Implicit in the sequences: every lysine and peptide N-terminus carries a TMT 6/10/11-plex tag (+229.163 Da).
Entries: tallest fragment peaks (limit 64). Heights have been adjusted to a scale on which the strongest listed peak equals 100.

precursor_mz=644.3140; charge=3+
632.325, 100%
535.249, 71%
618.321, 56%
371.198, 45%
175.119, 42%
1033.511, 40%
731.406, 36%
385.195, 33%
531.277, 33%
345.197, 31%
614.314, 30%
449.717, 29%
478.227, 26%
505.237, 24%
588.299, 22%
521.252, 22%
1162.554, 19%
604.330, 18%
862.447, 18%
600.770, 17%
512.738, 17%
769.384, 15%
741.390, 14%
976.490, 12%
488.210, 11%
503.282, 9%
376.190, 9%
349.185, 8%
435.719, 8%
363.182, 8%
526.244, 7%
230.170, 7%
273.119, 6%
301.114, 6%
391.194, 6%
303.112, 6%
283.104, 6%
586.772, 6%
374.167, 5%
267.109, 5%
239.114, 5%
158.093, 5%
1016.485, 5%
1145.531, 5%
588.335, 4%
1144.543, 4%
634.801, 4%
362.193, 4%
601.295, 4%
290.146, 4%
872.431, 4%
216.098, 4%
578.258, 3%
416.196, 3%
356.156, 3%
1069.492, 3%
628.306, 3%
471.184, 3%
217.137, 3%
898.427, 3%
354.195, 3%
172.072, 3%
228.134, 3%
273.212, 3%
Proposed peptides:
* DWTHEGNMIINTDR [99%]
PTMs: only the fixed ones; Monoisotopic mass: 1929.9206 Da; Mass error: -0.2 ppm; Cleavages seen: 13 of 13; From protein: Bent, isoform F (bt, D1YSG0); Location: 5309-5322; Protein's organism: Drosophila melanogaster; Order not fixed by the main ion series: none
Fragment assignments:
ion	m/z
y(1)-17	158.093
GN internal	172.072
y(1)	175.119
NT internal	216.098
IN internal	228.134
intact tag	230.170
TH internal	239.114
HE internal	267.109
y(2)-17	273.119
EGN-18 internal	283.104
y(2)	290.146
EGN internal	301.114
GNM internal	303.112
b(1)	345.197
y(3)-17	374.167
b(4)-18^2	376.190
b(4)^2	385.195
y(3)	391.194
GNMI internal	416.196
b(5)^2	449.717
b(6)^2	478.227
y(4)-17	488.210
a(2)	503.282
y(4)	505.237
b(7)-18^2	526.244
b(2)	531.277
b(7)^2	535.249
b(8)^2	600.770
y(5)-17	601.295
a(3)	604.330
b(3)-18	614.314
y(5)	618.321
b(3)	632.325
y(6)	731.406
a(4)	741.390
b(4)	769.384
y(7)	862.447
b(5)	898.427
y(8)	976.490
y(9)-17	1016.485
y(9)	1033.511
b(7)	1069.492
y(10)-18	1144.543
y(10)-17	1145.531
y(10)	1162.554

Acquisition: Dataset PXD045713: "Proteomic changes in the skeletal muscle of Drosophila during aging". Organism: Drosophila melanogaster. The proteins had been digested by trypsin. Instrument and fragmentation method: Orbitrap Fusion, HCD.